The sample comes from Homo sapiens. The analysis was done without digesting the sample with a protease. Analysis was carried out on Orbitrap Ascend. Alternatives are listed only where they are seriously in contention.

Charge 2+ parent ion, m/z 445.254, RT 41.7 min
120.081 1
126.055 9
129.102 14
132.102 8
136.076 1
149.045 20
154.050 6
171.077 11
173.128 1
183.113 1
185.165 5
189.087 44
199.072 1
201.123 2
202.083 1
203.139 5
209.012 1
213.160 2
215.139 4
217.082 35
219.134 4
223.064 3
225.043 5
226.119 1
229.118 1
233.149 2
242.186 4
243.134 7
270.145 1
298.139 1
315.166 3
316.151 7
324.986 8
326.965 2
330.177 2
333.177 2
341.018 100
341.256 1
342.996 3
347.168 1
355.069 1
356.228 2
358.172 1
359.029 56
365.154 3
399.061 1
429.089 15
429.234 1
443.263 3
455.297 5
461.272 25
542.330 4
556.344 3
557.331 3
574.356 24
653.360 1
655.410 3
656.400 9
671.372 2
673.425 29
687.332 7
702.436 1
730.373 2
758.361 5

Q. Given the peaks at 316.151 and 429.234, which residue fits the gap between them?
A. The separation is 113.083, consistent with leucine or isoleucine (L/I) at residue mass 113.084.

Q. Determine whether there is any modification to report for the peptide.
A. No modifications to list.

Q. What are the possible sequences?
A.
1. SEVIKNSL [very high]

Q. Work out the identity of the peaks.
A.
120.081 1 none
126.055 9 none
129.102 14 none
132.102 8 y1
136.076 1 none
149.045 20 none
154.050 6 none
171.077 11 none
173.128 1 none
183.113 1 none
185.165 5 none
189.087 44 a2
199.072 1 b2-H2O
201.123 2 y2-H2O
202.083 1 none
203.139 5 none
209.012 1 none
213.160 2 none
215.139 4 none
217.082 35 b2
219.134 4 y2
223.064 3 none
225.043 5 none
226.119 1 none
229.118 1 none
233.149 2 none
242.186 4 none
243.134 7 none
270.145 1 none
298.139 1 b3-H2O
315.166 3 y3-H2O
316.151 7 b3
324.986 8 none
326.965 2 none
330.177 2 internal-KNS
333.177 2 y3
341.018 100 none
341.256 1 internal-VIK
342.996 3 none
347.168 1 none
355.069 1 none
356.228 2 internal-IKN
358.172 1 none
359.029 56 none
365.154 3 none
399.061 1 none
429.089 15 none
429.234 1 b4
443.263 3 y4-H2O
455.297 5 internal-VIKN
461.272 25 y4
542.330 4 none
556.344 3 y5-H2O
557.331 3 b5
574.356 24 y5
653.360 1 b6-H2O
655.410 3 y6-H2O
656.400 9 y6-NH3
671.372 2 b6
673.425 29 y6
687.332 7 none
702.436 1 none
730.373 2 none
758.361 5 none

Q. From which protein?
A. UV radiation resistance-associated gene protein (UVRAG, Q9P2Y5), residues 83 to 90.

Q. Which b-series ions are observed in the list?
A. b2, b3, b4, b5 and b6.

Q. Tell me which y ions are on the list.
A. y1, y2, y3, y4, y5 and y6.

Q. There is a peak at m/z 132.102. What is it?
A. m/z 132.102 corresponds to y1, i.e. the last residue (L), charge 1+.